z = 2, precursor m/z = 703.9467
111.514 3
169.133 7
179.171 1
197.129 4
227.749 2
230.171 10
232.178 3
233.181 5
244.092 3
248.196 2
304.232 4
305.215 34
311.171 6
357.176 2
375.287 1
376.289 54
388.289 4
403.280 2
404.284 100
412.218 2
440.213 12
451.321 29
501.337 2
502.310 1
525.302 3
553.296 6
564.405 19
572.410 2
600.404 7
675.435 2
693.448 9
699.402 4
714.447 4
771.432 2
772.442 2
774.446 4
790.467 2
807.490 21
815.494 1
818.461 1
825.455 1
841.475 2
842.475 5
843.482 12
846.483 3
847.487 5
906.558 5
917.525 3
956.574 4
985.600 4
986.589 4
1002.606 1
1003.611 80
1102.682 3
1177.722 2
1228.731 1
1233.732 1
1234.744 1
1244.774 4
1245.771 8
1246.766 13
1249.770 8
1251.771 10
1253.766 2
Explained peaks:
y1	451.32
y2	564.41
y3	693.45
y4	807.49
y5	906.56
y6	1003.61
y6++	502.31
b1	404.28
b2	501.34
b3	600.40
b4	714.45
b5	843.48
b6	956.57
y3-H2O	675.44
y4-NH3	790.47
y6-H2O	985.60
y6-NH3	986.59
a1	376.29
a3	572.41
a5	815.49
PV-CO internal	169.13
PV internal	197.13
NE internal	244.09
PVN internal	311.17
NEL internal	357.18
PVNE internal	440.21
PVNEL internal	553.30
whole tag	305.22
ID: (tmtpro)-VPVNELK(tmtpro)
Estimated confidence: almost certain
Other possibilities: nothing close
Formula: C52[13C]14H113N11[15N]4O17
Precursor error: -0.1 ppm
Share of listed intensity explained: 77%
Bonds covered: 6 of 6
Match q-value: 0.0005
Protein's organism: Homo sapiens
Observed mass: 1405.879 Da

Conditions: The origin of the sample is Homo sapiens. Recorded for this sample: material: cells. The digest was prepared with trypsin. MS2 fragmentation method: HCD.